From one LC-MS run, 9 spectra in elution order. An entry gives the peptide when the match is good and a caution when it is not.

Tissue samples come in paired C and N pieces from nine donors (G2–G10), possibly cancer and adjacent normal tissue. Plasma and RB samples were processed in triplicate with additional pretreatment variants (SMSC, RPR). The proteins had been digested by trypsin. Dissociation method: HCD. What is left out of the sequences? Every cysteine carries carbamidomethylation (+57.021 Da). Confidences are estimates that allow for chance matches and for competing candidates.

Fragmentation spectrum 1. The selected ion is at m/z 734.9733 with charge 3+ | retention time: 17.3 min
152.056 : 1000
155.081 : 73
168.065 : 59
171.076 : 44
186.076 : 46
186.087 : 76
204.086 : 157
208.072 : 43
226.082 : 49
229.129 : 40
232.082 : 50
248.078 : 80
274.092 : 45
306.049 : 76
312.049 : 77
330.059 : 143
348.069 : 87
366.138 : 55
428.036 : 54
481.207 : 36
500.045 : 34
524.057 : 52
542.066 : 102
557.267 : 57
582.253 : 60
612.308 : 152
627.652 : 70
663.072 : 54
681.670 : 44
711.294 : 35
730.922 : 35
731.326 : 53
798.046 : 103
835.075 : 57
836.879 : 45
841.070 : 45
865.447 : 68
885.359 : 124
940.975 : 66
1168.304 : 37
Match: NSNQLGGNTESSESSETCSSK
Assignment confidence: strong, 90%
Other candidates: nothing close
Modified residues: only the fixed ones
Theoretical neutral mass: 2201.8979 Da
Precursor error: +0.1 ppm
Peak identities: 885.36 y8; 582.25 y5; 557.27 b5; 481.21 y4; 711.29 y6

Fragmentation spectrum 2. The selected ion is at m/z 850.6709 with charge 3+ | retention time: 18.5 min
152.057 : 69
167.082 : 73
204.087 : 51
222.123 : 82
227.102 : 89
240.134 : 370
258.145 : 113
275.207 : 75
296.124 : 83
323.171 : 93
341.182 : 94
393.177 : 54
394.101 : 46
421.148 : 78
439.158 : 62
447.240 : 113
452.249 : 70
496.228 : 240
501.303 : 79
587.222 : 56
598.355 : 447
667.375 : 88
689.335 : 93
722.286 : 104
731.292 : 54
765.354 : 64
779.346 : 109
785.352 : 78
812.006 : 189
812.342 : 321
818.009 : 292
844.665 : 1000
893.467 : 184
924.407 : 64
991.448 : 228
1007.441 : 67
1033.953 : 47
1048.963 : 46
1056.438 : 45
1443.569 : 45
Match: SEISCCQKNEACLGESGMCDSK
Assignment confidence: very weak, 30%
Other candidates: nothing close
Peak identities: 844.67 p-H2O³⁺; 722.29 y13²⁺; 1443.57 y13

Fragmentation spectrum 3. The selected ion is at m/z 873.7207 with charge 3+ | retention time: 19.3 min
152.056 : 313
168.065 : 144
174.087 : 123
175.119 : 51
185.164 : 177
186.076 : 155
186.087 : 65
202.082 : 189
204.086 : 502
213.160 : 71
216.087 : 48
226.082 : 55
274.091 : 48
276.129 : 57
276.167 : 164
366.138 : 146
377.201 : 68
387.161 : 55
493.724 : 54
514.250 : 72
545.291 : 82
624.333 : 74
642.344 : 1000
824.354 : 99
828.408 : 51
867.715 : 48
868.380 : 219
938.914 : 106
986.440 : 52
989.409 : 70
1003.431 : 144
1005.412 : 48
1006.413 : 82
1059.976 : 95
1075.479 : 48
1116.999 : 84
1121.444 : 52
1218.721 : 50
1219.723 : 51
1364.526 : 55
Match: NSGQNLEEDM(ox)GQSEQKADPPATEK
Assignment confidence: strong, 90%
Other candidates: nothing close
Modified residues: oxidation on M10
Theoretical neutral mass: 2618.1402 Da
Precursor error: +0.0 ppm
Peak identities: 642.34 y6; 202.08 b2; 1003.43 y18²⁺; 174.09 a2; 938.91 y17²⁺; 1059.98 y19²⁺; 1117.00 y20²⁺; 545.29 y5; 624.33 y6-H2O; 989.41 b18²⁺; 377.20 y3; 186.09 GQ internal; 387.16 b4; 828.41 y8; 867.72 p-H2O³⁺

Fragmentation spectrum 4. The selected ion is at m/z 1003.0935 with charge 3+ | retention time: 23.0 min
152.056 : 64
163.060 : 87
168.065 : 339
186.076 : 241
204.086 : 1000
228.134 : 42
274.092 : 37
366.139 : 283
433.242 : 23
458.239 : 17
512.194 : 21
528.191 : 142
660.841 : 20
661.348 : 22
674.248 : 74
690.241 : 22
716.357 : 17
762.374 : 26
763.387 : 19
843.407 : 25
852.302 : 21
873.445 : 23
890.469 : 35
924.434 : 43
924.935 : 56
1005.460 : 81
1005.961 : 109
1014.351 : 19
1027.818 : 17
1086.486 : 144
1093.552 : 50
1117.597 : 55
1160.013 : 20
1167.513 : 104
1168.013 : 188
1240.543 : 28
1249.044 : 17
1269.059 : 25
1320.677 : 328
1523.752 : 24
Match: unidentified

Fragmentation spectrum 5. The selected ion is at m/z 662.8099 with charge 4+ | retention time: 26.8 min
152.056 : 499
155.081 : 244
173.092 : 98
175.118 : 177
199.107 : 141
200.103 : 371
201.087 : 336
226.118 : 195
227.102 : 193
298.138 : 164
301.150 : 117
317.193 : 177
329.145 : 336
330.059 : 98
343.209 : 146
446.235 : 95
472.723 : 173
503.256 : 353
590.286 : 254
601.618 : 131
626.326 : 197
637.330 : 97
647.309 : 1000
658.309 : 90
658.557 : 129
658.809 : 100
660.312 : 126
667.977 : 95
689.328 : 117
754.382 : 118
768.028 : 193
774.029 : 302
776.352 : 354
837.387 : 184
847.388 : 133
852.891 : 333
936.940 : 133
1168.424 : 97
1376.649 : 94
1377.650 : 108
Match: GAAEPEAQLSNHLAEEGPAEGSGEAAR
Assignment confidence: strong, 90%
Other candidates: nothing close
Modified residues: none
Theoretical neutral mass: 2647.2110 Da
Precursor error: -0.2 ppm
Peak identities: 647.31 y7; 200.10 b3; 776.35 y8; 503.26 y5; 201.09 AE internal; 329.15 b4; 852.89 b17²⁺; 774.03 y23³⁺; 590.29 y6; 155.08 GP internal; 226.12 GPA internal; 227.10 EP internal; 317.19 y3; 175.12 y1; 472.72 y10²⁺; 298.14 AEP internal; 199.11 EP-CO internal; 847.39 y9; 936.94 b19²⁺; 658.56 p-NH3⁴⁺; 301.15 a4; 658.81 p-NH3⁴⁺ iso1; 173.09 AE-CO internal; 446.24 y4; 658.31 p-H2O⁴⁺
Further peaks fit a co-eluting peptide: NKEPPAPAQQLQPQPVAVQGPEPAR/4 at m/z 662.60, with 343.21 y3; 626.33 y6; 637.33 b6; 754.38 y7

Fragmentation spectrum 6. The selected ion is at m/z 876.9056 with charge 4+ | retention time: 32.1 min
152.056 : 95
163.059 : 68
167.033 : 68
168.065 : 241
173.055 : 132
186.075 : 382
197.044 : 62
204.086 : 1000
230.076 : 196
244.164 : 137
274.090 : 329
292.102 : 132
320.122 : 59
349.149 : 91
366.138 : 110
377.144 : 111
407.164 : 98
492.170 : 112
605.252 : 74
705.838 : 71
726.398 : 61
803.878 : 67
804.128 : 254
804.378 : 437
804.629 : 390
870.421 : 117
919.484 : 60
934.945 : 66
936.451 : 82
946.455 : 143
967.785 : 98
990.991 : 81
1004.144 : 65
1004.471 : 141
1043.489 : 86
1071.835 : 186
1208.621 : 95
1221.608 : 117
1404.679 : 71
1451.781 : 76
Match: unknown

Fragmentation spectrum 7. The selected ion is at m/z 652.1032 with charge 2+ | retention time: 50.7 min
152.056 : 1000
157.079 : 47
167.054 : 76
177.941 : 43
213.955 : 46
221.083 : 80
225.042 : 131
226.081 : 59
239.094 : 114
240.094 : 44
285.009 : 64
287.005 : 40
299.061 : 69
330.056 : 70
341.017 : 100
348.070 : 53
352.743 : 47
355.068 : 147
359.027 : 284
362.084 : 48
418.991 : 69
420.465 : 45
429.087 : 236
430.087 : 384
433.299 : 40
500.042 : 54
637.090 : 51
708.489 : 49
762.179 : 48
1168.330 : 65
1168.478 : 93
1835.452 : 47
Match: unassigned

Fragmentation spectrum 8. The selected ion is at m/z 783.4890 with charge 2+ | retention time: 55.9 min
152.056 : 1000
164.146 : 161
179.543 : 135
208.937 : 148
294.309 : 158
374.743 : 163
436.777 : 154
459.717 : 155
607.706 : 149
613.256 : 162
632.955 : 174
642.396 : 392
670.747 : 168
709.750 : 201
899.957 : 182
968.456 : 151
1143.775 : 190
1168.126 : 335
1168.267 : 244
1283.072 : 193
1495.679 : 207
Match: TLARLSVRPRQLR
Assignment confidence: weak, 55%
Other candidates: nothing close
Peak identities: 642.40 b6

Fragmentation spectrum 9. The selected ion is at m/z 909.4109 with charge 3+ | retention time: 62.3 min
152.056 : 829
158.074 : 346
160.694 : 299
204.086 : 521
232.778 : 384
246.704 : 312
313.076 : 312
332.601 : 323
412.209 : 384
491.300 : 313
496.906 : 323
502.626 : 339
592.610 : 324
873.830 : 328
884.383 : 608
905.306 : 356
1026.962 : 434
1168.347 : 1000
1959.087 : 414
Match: no confident match